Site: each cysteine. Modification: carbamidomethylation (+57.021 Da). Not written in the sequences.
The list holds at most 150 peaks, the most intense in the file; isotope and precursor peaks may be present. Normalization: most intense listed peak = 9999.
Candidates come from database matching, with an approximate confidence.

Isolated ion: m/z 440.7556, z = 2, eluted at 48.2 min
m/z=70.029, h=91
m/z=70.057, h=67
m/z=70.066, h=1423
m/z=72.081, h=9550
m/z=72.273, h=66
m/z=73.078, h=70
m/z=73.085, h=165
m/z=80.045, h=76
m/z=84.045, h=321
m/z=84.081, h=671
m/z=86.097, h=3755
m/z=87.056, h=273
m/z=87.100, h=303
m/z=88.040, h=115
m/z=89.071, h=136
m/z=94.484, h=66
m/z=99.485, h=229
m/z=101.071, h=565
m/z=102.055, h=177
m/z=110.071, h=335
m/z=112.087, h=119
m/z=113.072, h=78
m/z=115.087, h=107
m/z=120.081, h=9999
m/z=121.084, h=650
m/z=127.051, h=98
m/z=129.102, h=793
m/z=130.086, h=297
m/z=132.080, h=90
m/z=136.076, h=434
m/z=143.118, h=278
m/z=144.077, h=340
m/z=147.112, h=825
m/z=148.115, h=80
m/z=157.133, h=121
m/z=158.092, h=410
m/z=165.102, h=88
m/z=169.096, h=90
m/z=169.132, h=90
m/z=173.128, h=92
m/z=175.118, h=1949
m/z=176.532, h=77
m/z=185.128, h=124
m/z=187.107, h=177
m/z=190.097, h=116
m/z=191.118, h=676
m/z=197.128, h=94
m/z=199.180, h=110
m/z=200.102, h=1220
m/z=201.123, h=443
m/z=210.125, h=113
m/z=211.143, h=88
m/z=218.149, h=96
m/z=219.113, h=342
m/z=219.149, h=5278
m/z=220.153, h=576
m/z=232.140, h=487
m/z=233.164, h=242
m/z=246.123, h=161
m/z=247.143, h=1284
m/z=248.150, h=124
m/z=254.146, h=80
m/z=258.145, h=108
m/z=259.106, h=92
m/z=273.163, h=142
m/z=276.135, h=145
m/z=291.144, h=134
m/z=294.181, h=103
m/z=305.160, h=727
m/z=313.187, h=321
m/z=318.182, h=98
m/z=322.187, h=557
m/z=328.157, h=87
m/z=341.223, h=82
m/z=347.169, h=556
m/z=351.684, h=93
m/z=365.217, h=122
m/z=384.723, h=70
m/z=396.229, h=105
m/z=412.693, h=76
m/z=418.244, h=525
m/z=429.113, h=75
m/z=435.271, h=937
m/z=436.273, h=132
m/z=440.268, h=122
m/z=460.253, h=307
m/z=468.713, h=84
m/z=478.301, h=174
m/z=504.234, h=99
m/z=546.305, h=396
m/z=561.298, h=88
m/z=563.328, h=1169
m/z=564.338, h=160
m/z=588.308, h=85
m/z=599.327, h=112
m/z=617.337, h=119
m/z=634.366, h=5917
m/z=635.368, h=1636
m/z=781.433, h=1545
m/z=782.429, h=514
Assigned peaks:
- 120.08: imm(F)
- 72.08: imm(V)
- 634.37: y5
- 219.15: a2
- 86.10: imm(L/I)
- 175.12: y1
- 635.37: y5 13C
- 781.43: y6
- 247.14: b2
- 200.10: int(AQ)
- 563.33: y4
- 435.27: y3
- 305.16: y2-NH3
- 191.12: int(FA-CO)
- 121.08: imm(F) 13C
- 220.15: a2 13C
- 101.07: imm(Q)
- 322.19: y2
- 347.17: int(FAQ)
- 418.24: y3-NH3
- 782.43: y6 13C
- 158.09: y1-NH3
- 546.31: y4-NH3
- 219.11: int(FA)
- 313.19: int(AQL)
- 84.05: imm(Q-NH3)
- 460.25: int(FAQL)
- 87.10: imm(L/I) 13C
- 73.09: imm(V) 13C
- 436.27: y3 13C
- 112.09: imm(R-NH3)
- 617.34: y5-NH3
- 318.18: b3
Proposed peptides: {"VFAQLFR": 0.99}
Modifications: none
Matched intensity: 81%
Taxon: Phaeodactylum tricornutum

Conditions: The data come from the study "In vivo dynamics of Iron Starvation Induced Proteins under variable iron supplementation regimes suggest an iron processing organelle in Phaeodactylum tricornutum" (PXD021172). This one is from Phaeodactylum tricornutum. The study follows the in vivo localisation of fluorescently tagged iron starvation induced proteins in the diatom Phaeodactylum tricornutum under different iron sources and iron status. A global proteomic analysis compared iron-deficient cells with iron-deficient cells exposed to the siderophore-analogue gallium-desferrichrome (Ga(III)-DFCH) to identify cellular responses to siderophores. Conditions of this sample: material: cells. Peptides were generated by digestion with trypsin. Recorded on Q Exactive Plus.